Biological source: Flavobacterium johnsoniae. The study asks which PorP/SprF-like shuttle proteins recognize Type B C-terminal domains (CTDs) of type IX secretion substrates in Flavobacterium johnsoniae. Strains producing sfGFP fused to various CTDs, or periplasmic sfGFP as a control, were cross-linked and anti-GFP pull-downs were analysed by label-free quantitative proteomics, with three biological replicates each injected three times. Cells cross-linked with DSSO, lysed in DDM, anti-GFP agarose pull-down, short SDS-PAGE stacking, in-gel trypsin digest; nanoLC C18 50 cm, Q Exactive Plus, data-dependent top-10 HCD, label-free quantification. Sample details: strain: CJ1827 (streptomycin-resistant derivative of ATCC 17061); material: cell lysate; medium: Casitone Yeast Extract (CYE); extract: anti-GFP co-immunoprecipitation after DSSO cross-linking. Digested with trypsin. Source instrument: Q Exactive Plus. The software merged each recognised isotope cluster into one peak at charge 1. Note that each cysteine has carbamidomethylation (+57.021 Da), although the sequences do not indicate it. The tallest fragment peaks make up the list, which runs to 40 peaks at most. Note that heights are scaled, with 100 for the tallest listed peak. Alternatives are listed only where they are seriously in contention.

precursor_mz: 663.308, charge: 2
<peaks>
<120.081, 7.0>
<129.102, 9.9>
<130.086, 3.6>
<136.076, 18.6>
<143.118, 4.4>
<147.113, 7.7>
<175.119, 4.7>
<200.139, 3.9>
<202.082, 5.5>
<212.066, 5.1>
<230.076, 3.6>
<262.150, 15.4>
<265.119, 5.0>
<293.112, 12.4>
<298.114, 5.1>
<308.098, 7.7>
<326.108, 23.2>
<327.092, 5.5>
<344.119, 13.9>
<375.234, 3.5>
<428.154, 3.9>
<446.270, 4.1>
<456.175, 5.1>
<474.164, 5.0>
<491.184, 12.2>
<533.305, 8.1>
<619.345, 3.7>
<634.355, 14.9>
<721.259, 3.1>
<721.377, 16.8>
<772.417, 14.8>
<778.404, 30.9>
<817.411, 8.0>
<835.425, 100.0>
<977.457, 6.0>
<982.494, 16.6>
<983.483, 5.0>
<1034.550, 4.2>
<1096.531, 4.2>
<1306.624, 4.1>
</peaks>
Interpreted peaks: 175.119 -> y1 +R, 262.150 -> y2 +S, 375.234 -> y3 +I, 446.270 -> y4 +A, 533.305 -> y5 +S, 634.355 -> y6 +T, 721.377 -> y7 +S, 778.404 -> y8 +G, 835.425 -> y9 +G, 982.494 -> y10 +F, 1096.531 -> y11 +N, 230.076 -> b2 +(fo)-NS, 344.119 -> b3 +N, 491.184 -> b4 +F, 817.411 -> y9-H2O, 212.066 -> b2-H2O, 326.108 -> b3-H2O, 327.092 -> b3-NH3, 474.164 -> b4-NH3, 202.082 -> a2, 120.081 -> imm(F)
Peptide call: (fo)-NSNFGGSTSAISR 0.65 or NS(fo)NFGGSTSAISR 0.25
Protein match: TonB-linked outer membrane protein, SusC/RagA family (SAMN05444388_103393, A0A1M5LAZ5)
Location: 156-168
Taxon: Flavobacterium johnsoniae
Observed mass: 1324.601 Da